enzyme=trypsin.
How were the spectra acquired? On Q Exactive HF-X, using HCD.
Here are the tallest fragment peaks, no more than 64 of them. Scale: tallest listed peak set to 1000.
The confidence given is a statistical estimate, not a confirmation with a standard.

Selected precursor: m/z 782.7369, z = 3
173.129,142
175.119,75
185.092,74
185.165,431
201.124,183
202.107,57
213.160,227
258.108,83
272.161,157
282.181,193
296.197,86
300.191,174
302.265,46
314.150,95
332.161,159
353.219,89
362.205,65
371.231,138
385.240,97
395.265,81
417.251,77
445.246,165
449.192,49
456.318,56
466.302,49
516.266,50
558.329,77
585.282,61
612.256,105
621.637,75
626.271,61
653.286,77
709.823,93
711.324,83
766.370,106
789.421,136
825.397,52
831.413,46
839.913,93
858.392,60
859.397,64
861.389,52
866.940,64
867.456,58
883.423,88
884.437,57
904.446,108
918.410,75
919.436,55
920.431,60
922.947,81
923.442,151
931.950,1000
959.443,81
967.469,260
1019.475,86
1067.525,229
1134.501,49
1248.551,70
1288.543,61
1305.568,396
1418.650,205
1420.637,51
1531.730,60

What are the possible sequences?
VLSLAPSFLLGNDDDARAESQK
Confidence: 99%

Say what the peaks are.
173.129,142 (int LS-CO)
175.119,75 (?)
185.092,74 (int PS)
185.165,431 (a2+)
201.124,183 (int LS)
202.107,57 (?)
213.160,227 (b2+)
258.108,83 (?)
272.161,157 (int SLA)
282.181,193 (b3-H2O+)
296.197,86 (?)
300.191,174 (b3+)
302.265,46 (?)
314.150,95 (int PSF-H2O)
332.161,159 (int PSF)
353.219,89 (?)
362.205,65 (y3+)
371.231,138 (?)
385.240,97 (?)
395.265,81 (b4-H2O+)
417.251,77 (?)
445.246,165 (int PSFL)
449.192,49 (?)
456.318,56 (?)
466.302,49 (b5-H2O+)
516.266,50 (?)
558.329,77 (int PSFLL)
585.282,61 (?)
612.256,105 (?)
621.637,75 (?)
626.271,61 (?)
653.286,77 (y12++)
709.823,93 (y13++)
711.324,83 (?)
766.370,106 (y14++)
789.421,136 (y7+)
825.397,52 (?)
831.413,46 (?)
839.913,93 (y15++)
858.392,60 (?)
859.397,64 (?)
861.389,52 (?)
866.940,64 (?)
867.456,58 (?)
883.423,88 (y16++)
884.437,57 (b17-NH3++)
904.446,108 (y8+)
918.410,75 (?)
919.436,55 (?)
920.431,60 (?)
922.947,81 (y17-H2O++)
923.442,151 (y17-NH3++)
931.950,1000 (y17++)
959.443,81 (?)
967.469,260 (y18++)
1019.475,86 (y9+)
1067.525,229 (y20++)
1134.501,49 (y10+)
1248.551,70 (y11+)
1288.543,61 (y12-NH3+)
1305.568,396 (y12+)
1418.650,205 (y13+)
1420.637,51 (?)
1531.730,60 (y14+)

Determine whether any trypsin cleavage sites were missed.
1; cleavage was missed after R17.

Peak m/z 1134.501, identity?
That's y10+ at m/z 1134.501, in other words the last 10 residues (DDDARAESQK), charge 1+.

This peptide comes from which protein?
Monooxygenase, FAD-binding (Esi_0037_0080, D8LLN1), residues 241 to 262.